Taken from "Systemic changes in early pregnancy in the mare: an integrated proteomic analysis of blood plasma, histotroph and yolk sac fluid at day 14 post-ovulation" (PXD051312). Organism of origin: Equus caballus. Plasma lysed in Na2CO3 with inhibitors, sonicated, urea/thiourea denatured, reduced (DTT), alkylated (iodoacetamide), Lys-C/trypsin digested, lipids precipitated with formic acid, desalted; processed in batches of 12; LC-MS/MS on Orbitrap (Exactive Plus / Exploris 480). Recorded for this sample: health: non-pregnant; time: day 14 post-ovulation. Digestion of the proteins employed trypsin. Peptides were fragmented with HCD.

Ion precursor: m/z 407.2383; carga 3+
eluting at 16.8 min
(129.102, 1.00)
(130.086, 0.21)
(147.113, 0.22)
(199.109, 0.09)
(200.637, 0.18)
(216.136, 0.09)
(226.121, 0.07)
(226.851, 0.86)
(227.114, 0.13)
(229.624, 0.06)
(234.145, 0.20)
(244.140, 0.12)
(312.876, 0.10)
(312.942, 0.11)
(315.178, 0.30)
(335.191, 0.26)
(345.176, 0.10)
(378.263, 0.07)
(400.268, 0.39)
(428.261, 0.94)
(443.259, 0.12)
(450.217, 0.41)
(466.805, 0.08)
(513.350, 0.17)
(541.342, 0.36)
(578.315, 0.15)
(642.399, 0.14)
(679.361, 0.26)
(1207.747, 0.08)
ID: SRALITKDTSK
Match confidence: medium, 75%
Precursor neutral mass: 1218.693 Da
Ions assigned: 129.102 (y1-H2O); 130.086 (y1-NH3); 147.113 (y1); 216.136 (y2-H2O); 227.114 (b2-NH3); 234.145 (y2); 244.140 (b2); 315.178 (b3); 335.191 (y3); 345.176 (int(TKD)); 400.268 (a4); 428.261 (b4); 443.259 (b8++); 450.217 (y4); 513.350 (a5); 541.342 (b5); 578.315 (y5); 642.399 (b6); 679.361 (y6)